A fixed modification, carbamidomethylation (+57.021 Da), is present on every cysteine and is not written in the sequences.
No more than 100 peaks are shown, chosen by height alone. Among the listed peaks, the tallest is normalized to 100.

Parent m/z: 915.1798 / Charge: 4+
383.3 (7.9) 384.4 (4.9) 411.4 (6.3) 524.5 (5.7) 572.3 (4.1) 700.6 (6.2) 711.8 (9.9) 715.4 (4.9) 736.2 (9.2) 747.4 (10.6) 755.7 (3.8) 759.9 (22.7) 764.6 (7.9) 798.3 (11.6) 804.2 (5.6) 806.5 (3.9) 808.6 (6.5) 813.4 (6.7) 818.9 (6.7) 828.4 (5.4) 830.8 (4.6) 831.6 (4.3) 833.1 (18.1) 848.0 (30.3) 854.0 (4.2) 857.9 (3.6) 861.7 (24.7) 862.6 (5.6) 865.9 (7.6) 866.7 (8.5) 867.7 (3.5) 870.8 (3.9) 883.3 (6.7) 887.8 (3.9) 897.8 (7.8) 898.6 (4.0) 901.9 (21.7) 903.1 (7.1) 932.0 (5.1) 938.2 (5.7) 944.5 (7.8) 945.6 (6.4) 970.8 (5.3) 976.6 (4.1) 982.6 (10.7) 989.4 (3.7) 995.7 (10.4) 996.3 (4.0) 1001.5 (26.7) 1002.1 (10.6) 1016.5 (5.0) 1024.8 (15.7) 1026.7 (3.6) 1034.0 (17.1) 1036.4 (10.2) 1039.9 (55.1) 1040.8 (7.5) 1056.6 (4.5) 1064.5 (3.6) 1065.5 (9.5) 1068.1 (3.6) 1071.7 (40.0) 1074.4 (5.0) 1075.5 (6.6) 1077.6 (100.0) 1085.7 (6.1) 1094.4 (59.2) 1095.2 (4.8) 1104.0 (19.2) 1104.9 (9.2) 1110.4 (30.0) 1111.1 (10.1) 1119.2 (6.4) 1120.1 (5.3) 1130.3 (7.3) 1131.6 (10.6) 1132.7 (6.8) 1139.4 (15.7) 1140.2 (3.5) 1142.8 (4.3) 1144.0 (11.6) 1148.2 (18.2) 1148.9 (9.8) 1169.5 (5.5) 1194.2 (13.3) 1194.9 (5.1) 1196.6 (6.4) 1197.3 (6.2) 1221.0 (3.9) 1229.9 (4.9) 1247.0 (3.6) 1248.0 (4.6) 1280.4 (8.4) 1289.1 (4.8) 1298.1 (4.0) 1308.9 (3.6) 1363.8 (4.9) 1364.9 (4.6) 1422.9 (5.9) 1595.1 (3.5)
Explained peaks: 711.8 -> y13++, 715.4 -> y6, 736.2 -> y21+++, 747.4 -> y14++, 759.9 -> y22+++, 798.3 -> y23+++ or y15++, 828.4 -> b8, 866.7 -> y16++, 982.6 -> y28+++, 1001.5 -> y29+++, 1024.8 -> y19++, 1036.4 -> b30+++ or a10, 1039.9 -> y30+++, 1064.5 -> b10, 1077.6 -> y31+++, 1094.4 -> y21-H2O++, 1104.0 -> y21++, 1110.4 -> y32+++, 1131.6 -> y10, 1132.7 -> y10 M+1, 1139.4 -> y22++, 1148.2 -> y33+++, 1196.6 -> y23++, 1247.0 -> y24++
Assignment: ESLVINGDHVTTDAGTGCVHTAPGHGEDDYIVGQK[+8.0142] (prob. 99%)
Formula: C147[13C]6H237N43[15N]2O57S; Theoretical neutral mass: 3656.6893 Da; Mass error: +0.2 ppm; Bonds covered: 18 of 34; Precursor neutral mass: 3656.690 Da; Stretches of unproven order: E1-S2, H9-V10, G15-T16, G17-V19, H20-T21, P23-H25, G26-D29, Y30-K35

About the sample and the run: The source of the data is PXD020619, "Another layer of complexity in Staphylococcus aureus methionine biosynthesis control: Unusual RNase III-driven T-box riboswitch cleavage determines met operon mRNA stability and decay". The specimen is from Staphylococcus aureus subsp. aureus str. Newman. The peptides come from proteins digested with trypsin. Fragmentation was done with CID. Fragment tolerance: 0.5 m/z.